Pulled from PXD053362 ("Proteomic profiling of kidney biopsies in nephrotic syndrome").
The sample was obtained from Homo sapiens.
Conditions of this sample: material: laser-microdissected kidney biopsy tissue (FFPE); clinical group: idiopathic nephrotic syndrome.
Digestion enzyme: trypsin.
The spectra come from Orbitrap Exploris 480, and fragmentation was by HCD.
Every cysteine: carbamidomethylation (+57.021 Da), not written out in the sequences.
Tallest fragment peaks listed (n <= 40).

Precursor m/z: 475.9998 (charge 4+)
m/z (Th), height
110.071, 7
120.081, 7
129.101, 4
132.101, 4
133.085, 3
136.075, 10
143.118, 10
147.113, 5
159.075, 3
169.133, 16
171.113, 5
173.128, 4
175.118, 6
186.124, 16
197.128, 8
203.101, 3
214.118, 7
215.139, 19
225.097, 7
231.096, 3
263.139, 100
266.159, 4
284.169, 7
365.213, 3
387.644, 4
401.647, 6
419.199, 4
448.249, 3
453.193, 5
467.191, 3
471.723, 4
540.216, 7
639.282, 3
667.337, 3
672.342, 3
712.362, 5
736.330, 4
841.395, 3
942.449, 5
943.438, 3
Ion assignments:
147.11	y1
284.17	y2
712.36	y6
841.40	y7
942.45	y8
471.72	y8^2
225.10	b2
419.20	b4
129.10	y1-H2O
266.16	y2-H2O
672.34	b7-H2O
110.07	immonium H
Candidates: {"SHPPIGTVGLTEDEAIHK": "strong, 90%"}
Modified residues: none
Molecular formula: C83H133N23O28
Monoisotopic mass: 1899.9690 Da
Precursor error: +0.6 ppm
Share of listed intensity explained: 17%
Cleavages seen: 7 of 17